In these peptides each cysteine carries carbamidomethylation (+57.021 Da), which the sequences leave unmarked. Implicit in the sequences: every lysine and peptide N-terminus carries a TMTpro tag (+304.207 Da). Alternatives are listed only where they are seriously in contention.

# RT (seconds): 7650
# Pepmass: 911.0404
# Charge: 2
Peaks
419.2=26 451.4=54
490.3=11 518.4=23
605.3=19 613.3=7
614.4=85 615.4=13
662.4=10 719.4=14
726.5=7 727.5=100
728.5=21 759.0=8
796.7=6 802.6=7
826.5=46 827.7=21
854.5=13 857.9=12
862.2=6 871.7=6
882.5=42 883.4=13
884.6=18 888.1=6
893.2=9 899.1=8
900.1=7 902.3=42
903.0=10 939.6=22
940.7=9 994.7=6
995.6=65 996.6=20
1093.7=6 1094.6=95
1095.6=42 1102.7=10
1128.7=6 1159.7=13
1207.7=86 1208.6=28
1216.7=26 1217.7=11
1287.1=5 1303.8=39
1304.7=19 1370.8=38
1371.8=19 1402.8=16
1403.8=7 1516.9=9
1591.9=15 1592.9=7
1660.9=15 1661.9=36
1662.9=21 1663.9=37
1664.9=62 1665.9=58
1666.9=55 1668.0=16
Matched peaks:
y1 +K 451.4
y2 +Y 614.4
y3 +L 727.5
y4 +V 826.5
y5 +L 939.6
y6 +Y 1102.7
y7 +G 1159.7
y8 +G 1216.7
y9 +S 1303.8
y10 +V 1402.8
b1 +N 419.2
b2 +V 518.4
b3 +S 605.3
b4 +G 662.4
b5 +G 719.4
b6 +Y 882.5
b7 +L 995.6
b8 +V 1094.6
b9 +L 1207.7
b10 +Y 1370.8
a2 490.3
a6 854.5
precursor-H2O²⁺ 902.3
y2+i 615.4
y3+i 728.5
y4+i 827.7
b6+i 883.4
y5+i 940.7
b7+i 996.6
b8+i 1095.6
b9+i 1208.6
y8+i 1217.7
y9+i 1304.7
b10+i 1371.8
y10+i 1403.8
Proposed peptide: NVSGGYLVLYK
Conf.: 0.99
Modified residues: only the fixed ones | Monoisotopic mass: 1820.0693 Da | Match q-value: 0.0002 | Protein: Dual E2 ubiquitin-conjugating enzyme/E3 ubiquitin-protein ligase BIRC6 (BIRC6, Q9NR09) | Protein positions: 819-829 | Organism: Homo sapiens | Neutral mass: 1820.066 Da

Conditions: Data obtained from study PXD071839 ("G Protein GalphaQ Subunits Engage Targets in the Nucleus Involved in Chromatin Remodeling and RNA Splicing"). The sample is from Homo sapiens. Sample conditions: strain: HEK293A; material: cells; extract: streptavidin pulldown of biotinylated proteins; multiplexed conditions: Galphaq(Q209L)-TurboID, Galphaq(wild type)-TurboID, TurboID-CaaX control. Digestion: trypsin. Fragmentation by CID; spectra measured on Orbitrap Fusion. Fragment m/z values are accurate only to about 0.5.